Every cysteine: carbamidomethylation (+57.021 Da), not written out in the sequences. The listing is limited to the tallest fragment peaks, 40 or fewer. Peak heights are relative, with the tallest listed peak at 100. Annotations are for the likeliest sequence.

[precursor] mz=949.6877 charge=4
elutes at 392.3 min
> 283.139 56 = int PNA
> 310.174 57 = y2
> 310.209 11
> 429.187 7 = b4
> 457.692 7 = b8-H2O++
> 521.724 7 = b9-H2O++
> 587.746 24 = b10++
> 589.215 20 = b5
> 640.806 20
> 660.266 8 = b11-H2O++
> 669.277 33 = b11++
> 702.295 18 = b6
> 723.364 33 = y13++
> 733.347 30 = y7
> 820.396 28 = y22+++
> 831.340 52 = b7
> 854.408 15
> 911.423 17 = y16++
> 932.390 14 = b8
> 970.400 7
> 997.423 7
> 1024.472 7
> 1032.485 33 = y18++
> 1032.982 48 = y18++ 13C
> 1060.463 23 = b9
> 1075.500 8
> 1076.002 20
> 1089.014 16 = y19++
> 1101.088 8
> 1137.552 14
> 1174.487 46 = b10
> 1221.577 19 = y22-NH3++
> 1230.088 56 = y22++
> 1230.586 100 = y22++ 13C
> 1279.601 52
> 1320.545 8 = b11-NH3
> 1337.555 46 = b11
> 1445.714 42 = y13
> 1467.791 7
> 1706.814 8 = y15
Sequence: HSGFCLETQNYPNAINQDNFPSCVIRPGGPDYK
Certainty: strong, 90%
Other possibilities: none in contention
PTMs: only the fixed ones; Chemical formula: C165H243N47O53S2; Monoisotopic mass: 3794.7206 Da; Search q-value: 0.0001; Residues whose order the peaks leave open: H1-F4, P12-A14, N16-Q17, N19-F20, P21-R26, P27-D31, Y32-K33

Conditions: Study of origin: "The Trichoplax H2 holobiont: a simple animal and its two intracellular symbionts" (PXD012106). Organism(s): Trichoplax sp. H2. Conditions of this sample: material: whole animals. Digest: trypsin. The measurements used Q Exactive as the mass spectrometer and HCD for fragmentation.